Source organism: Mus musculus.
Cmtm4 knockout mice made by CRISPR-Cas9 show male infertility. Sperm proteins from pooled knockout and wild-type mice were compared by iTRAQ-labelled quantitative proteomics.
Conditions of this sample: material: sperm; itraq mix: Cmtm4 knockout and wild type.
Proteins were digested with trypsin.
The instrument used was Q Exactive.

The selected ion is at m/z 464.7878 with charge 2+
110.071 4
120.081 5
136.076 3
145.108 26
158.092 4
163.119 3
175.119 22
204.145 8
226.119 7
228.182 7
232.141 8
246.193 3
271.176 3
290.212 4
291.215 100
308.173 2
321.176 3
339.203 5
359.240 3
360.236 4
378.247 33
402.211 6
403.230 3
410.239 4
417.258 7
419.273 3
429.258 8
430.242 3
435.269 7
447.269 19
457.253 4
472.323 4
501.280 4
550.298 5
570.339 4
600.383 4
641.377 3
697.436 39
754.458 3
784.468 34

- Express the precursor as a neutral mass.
  That works out to 927.561 Da: (m/z − 1.00728) × 2.

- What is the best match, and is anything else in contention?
  [+144.1021]-SPQLALR
Confidence: 0.99

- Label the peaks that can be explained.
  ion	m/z
y6	697.436
tag ion	145.108
y1	175.119
b1	232.141
a3	429.258
a1	204.145
int PQL	339.203
int PQLA	410.239
y4	472.323
y5	600.383
b3	457.253
y1-17	158.092
b4	570.339
y3	359.240
y2-17	271.176
b5	641.377
b6	754.458

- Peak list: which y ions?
  y1, y3, y4, y5 and y6.

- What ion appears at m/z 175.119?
  At m/z 175.119: y1, corresponding to the last residue (R), charge 1+.

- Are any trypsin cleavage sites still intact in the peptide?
  No, none.